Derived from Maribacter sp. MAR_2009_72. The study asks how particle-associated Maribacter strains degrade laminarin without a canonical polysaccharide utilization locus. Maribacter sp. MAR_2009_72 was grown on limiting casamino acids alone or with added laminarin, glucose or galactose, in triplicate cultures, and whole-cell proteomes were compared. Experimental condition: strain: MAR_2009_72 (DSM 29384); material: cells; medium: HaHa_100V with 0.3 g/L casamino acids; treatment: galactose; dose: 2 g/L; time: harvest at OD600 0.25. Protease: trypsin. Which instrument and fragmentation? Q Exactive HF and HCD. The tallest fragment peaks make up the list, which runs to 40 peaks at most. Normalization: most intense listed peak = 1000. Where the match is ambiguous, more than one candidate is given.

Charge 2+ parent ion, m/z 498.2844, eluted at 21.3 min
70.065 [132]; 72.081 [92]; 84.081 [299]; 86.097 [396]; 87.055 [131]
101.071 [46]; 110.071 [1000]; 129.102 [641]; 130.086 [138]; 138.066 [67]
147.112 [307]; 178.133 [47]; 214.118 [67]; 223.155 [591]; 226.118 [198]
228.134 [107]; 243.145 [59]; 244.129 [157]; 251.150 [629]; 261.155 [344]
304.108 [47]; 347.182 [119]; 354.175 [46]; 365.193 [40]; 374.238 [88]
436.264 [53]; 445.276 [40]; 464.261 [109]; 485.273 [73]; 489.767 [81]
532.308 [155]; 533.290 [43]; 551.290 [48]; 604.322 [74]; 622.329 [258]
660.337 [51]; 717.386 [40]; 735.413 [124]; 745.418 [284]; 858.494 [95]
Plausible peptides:
1. HLNVSALNK	99%
Modified residues: none
Molecular formula: C43H74N14O13
Precursor error: -1.7 ppm
Explained intensity: 89%
Neutral mass: 994.554 Da
Order taken from the database: none
Peak annotations:
72.081 → imm(V)
84.081 → imm(K-NH3)
86.097 → imm(L/I)
87.055 → imm(N)
110.071 → imm(H)
129.102 → y1-H2O+
130.086 → y1-NH3+
147.112 → y1+
214.118 → internal NV
223.155 → a2+
228.134 → internal LN
243.145 → y2-H2O+
244.129 → y2-NH3+
251.150 → b2+
261.155 → y2+
347.182 → b3-H2O+
365.193 → b3+
374.238 → y3+
436.264 → a4+
445.276 → y4+
464.261 → b4+
489.767 → prec-NH3++
532.308 → y5+
551.290 → b5+
604.322 → b6-H2O+
622.329 → b6+
735.413 → b7+
745.418 → y7+
858.494 → y8+